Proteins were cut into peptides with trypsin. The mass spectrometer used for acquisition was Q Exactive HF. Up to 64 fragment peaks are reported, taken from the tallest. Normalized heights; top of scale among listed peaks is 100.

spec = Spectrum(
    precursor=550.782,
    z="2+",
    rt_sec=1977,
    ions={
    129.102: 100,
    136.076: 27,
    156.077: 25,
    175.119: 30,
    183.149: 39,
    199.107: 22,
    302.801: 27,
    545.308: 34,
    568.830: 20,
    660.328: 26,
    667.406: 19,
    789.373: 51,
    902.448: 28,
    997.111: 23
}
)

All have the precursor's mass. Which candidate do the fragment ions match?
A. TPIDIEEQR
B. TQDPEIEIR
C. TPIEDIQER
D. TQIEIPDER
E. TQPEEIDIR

Candidate C: TPIEDIQER. Matched b and y ion counts: 4 for A, 1 for B, 6 for C, 1 for D and 1 for E.

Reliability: 0.99
Explained peaks: 175.119 y1 +R, 545.308 y4 +IQE, 660.328 y5 +D, 789.373 y6 +E, 902.448 y7 +I, 199.107 b2 +TP